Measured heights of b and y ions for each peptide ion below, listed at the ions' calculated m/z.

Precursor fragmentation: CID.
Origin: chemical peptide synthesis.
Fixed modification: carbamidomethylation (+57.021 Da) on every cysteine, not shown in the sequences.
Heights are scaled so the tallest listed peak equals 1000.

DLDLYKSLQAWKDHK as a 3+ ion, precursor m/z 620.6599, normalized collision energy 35
<peaks>
ion 200.103: 3 "y(3)(2+)"
ion 229.118: 55 "b(2)"
ion 264.150: 3 "y(4)(2+)"
ion 284.172: 93 "y(2)"
ion 344.145: 109 "b(3)"
ion 357.190: 15 "y(5)(2+)"
ion 399.199: 16 "y(3)"
ion 418.213: 5 "b(7)(2+)"
ion 457.229: 52 "b(4)"
ion 513.280: 15 "y(8)(2+)"
ion 527.294: 34 "y(4)"
ion 538.785: 196 "b(9)(2+)"
ion 574.303: 25 "b(10)(2+)"
ion 620.293: 1 "b(5)"
ion 667.343: 20 "b(11)(2+)"
ion 702.375: 177 "y(11)(2+)"
ion 713.373: 51 "y(5)"
ion 731.390: 25 "b(12)(2+)"
ion 748.388: 27 "b(6)"
ion 758.917: 152 "y(12)(2+)"
ion 784.410: 46 "y(6)"
ion 788.904: 1000 "b(13)(2+)"
ion 816.431: 402 "y(13)(2+)"
ion 835.420: 30 "b(7)"
ion 857.433: 315 "b(14)(2+)"
ion 872.973: 10 "y(14)(2+)"
ion 912.469: 8 "y(7)"
ion 948.504: 21 "b(8)"
ion 1025.553: 2 "y(8)"
ion 1076.562: 22 "b(9)"
ion 1112.585: 17 "y(9)"
ion 1147.599: 20 "b(10)"
ion 1333.679: 10 "b(11)"
ion 1576.801: 1 "b(13)"
</peaks>

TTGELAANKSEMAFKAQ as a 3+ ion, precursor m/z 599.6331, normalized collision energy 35
<peaks>
ion 203.103: 54 "b(2)"
ion 218.114: 10 "y(2)"
ion 247.142: 1 "y(4)(2+)"
ion 260.124: 11 "b(3)"
ion 282.661: 11 "y(5)(2+)"
ion 346.208: 49 "y(3)"
ion 348.181: 136 "y(6)(2+)"
ion 389.167: 51 "b(4)"
ion 412.702: 12 "y(7)(2+)"
ion 443.735: 37 "b(9)(2+)"
ion 456.218: 21 "y(8)(2+)"
ion 487.251: 50 "b(10)(2+)"
ion 493.277: 436 "y(4)"
ion 502.251: 72 "b(5)"
ion 520.266: 57 "y(9)(2+)"
ion 551.772: 187 "b(11)(2+)"
ion 564.314: 417 "y(5)"
ion 573.288: 109 "b(6)"
ion 577.287: 81 "y(10)(2+)"
ion 612.806: 305 "y(11)(2+)"
ion 617.293: 84 "b(12)(2+)"
ion 644.325: 129 "b(7)"
ion 648.324: 475 "y(12)(2+)"
ion 652.811: 295 "b(13)(2+)"
ion 695.354: 308 "y(6)"
ion 704.866: 360 "y(13)(2+)"
ion 726.345: 57 "b(14)(2+)"
ion 758.368: 19 "b(8)"
ion 769.388: 106 "y(14)(2+)"
ion 790.393: 40 "b(15)(2+)"
ion 797.898: 1000 "y(15)(2+)"
ion 824.397: 88 "y(7)"
ion 825.911: 197 "b(16)(2+)"
ion 848.422: 29 "y(16)(2+)"
ion 886.463: 40 "b(9)"
ion 911.429: 29 "y(8)"
ion 973.495: 33 "b(10)"
ion 1039.524: 1 "y(9)"
ion 1102.537: 97 "b(11)"
ion 1233.578: 4 "b(12)"
ion 1304.615: 1 "b(13)"
ion 1451.683: 2 "b(14)"
</peaks>

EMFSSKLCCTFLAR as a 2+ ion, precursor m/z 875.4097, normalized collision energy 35
<peaks>
ion 246.156: 6 "y(2)"
ion 261.090: 19 "b(2)"
ion 359.240: 50 "y(3)"
ion 408.159: 26 "b(3)"
ion 412.205: 7 "b(7)(2+)"
ion 464.212: 10 "y(7)(2+)"
ion 492.220: 2 "b(8)(2+)"
ion 495.191: 35 "b(4)"
ion 506.309: 76 "y(4)"
ion 572.235: 58 "b(9)(2+)"
ion 582.223: 51 "b(5)"
ion 584.802: 92 "y(9)(2+)"
ion 607.356: 113 "y(5)"
ion 628.318: 120 "y(10)(2+)"
ion 671.834: 198 "y(11)(2+)"
ion 696.293: 21 "b(11)(2+)"
ion 710.318: 88 "b(6)"
ion 745.368: 476 "y(12)(2+)"
ion 752.835: 25 "b(12)(2+)"
ion 767.387: 259 "y(6)"
ion 788.354: 62 "b(13)(2+)"
ion 810.888: 371 "y(13)(2+)"
ion 823.402: 218 "b(7)"
ion 927.418: 940 "y(7)"
ion 983.432: 55 "b(8)"
ion 1040.502: 1000 "y(8)"
ion 1143.463: 22 "b(9)"
ion 1168.597: 238 "y(9)"
ion 1244.511: 40 "b(10)"
ion 1255.629: 161 "y(10)"
ion 1342.661: 142 "y(11)"
ion 1391.579: 13 "b(11)"
ion 1489.729: 31 "y(12)"
ion 1504.663: 37 "b(12)"
ion 1575.700: 55 "b(13)"
ion 1620.770: 1 "y(13)"
</peaks>